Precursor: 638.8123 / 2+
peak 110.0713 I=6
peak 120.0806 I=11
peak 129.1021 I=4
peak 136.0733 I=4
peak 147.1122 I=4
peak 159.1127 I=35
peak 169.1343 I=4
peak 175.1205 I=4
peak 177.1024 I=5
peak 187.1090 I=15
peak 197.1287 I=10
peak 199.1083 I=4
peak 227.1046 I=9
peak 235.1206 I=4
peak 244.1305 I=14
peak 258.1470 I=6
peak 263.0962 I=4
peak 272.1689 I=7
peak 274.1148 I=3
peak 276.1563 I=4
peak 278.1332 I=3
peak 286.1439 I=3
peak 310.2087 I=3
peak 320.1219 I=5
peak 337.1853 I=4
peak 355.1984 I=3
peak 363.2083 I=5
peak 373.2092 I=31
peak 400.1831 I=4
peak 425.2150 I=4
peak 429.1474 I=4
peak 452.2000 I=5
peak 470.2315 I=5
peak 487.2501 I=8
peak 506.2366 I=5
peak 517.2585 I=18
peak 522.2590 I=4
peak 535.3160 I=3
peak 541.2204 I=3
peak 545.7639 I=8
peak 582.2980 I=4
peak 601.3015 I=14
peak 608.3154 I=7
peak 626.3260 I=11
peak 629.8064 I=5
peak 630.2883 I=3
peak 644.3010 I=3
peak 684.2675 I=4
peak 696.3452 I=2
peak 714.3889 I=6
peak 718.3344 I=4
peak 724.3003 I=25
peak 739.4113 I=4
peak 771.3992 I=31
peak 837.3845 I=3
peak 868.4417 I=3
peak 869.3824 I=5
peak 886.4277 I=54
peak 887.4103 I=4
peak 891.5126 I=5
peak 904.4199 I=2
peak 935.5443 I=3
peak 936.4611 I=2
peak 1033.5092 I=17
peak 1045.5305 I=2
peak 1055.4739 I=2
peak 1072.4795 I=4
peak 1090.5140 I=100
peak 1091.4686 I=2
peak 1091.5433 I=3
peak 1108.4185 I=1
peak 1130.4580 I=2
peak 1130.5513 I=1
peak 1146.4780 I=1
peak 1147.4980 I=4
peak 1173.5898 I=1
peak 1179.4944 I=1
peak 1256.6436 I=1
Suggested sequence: SVGFDGLNNPEK (confidence 0.99)
Modified residues: none
Intensity explained: 66%
Bonds covered: 10 of 11
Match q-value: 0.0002
Order not shown by the fragments: S1-V2
Interpreted peaks: 120.08 F immonium, 129.10 y1-H2O+, 147.11 y1+, 159.11 a2+, 187.11 b2+, 199.11 internal-PE-CO, 227.10 internal-PE, 244.13 b3+, 258.15 y2-H2O+, 276.16 y2+, 355.20 y3-H2O+, 373.21 y3+, 400.18 internal-DGLN, 470.23 y4-NH3+, 487.25 y4+, 517.26 y9++, 545.76 y10++, 601.30 y5+, 629.81 p-H2O++, 630.29 p-NH3++, 714.39 y6+, 771.40 y7+, 886.43 y8+, 904.42 b9+, 1033.51 y9+, 1090.51 y10+

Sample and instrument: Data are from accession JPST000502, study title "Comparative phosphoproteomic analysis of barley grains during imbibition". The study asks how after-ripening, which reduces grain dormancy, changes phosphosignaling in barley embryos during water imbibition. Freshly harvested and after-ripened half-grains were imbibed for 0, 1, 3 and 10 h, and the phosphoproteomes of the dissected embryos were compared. Recorded for this sample: organism: Hordeum vulgare; strain: Golden Promise; material: embryo; extract: phosphopeptide enrichment (HAMMOC, titania). For digestion, trypsin was used. Mass spectrometer: TripleTOF 5600.